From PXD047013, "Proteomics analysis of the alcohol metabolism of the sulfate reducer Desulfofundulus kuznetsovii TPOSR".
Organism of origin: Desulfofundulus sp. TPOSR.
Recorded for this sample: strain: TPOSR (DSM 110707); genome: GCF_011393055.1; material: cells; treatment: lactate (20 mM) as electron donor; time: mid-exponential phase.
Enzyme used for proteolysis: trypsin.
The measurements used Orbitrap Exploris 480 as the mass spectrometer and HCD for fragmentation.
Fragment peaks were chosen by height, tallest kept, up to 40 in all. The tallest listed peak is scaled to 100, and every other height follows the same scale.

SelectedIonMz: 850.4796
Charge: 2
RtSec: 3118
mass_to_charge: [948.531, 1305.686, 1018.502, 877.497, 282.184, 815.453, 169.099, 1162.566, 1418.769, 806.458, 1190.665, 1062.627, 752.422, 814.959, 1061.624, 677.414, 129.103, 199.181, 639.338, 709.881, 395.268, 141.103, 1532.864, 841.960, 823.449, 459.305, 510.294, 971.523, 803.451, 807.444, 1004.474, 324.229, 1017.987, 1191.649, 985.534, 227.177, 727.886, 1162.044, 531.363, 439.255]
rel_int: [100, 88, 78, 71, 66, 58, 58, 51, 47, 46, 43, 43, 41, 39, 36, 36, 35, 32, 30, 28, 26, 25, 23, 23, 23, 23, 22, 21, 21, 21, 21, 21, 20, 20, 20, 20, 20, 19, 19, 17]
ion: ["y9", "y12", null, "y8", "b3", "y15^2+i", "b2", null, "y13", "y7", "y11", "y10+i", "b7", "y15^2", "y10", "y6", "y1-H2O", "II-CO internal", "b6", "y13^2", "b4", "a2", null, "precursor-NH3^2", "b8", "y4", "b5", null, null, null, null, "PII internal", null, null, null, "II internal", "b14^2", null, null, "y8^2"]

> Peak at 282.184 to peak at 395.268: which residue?
Between the peaks lies a gap of 113.084, matching leucine or isoleucine (L/I), for which the residue mass is 113.084.

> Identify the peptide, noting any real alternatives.
* APIIDELAAEFAGRVK	high

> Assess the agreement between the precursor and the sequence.
With a calculated m/z of 850.4725, the error comes to +8.3 ppm.

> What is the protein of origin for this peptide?
Thioredoxin (SAMN02745219_02270, A0A1M6ICE5, Desulfofundulus thermosubterraneus), residues 37 to 52.

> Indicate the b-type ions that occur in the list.
b2, b3, b4, b5, b6, b7, b8 and b14.

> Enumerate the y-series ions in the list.
y4, y6, y7, y8, y9, y10, y11, y12, y13 and y15.